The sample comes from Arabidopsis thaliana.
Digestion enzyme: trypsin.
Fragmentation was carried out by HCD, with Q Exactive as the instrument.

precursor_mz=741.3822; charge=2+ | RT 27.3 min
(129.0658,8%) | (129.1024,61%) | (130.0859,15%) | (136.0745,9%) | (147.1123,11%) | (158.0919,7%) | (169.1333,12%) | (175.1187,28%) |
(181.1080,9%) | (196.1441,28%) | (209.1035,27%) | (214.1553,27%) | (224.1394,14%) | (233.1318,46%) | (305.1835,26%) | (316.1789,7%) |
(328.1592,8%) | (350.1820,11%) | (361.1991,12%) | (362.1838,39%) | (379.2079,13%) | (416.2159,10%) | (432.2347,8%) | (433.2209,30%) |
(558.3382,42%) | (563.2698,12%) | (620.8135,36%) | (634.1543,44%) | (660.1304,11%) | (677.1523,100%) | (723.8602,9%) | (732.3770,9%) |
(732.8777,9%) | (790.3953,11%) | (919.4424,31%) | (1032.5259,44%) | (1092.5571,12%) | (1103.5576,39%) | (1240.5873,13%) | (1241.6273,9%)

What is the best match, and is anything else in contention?
QIHALENIEEGTK
Chance of being right: 0.99

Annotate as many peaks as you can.
129.1024 = y1-H2O | 1032.5259 = y9 | 1103.5576 = y10 | 362.1838 = b3-NH3 | 620.8135 = y11++ | 919.4424 = y8 | 433.2209 = b4-NH3 | 214.1553 = a2 | 209.1035 = int(HA) | 305.1835 = y3 | 130.0859 = y1-NH3 | 224.1394 = b2-H2O | 379.2079 = b3 | 563.2698 = y5 | 361.1991 = b3-H2O | 790.3953 = y7 | 147.1123 = y1 | 416.2159 = y4-H2O | 181.1080 = int(HA-CO) | 732.8777 = precursor-NH3++ | 732.3770 = precursor-H2O++ | 432.2347 = b4-H2O

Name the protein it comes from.
Cellulose synthase A catalytic subunit 5 [UDP-forming] (CESA5, Q8L778), residues 680 to 692; it is shared, with other genes numbering 2.

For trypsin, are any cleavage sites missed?
No missed sites.

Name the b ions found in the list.
b3.

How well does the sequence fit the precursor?
Computed m/z 741.3834, giving -1.6 ppm error.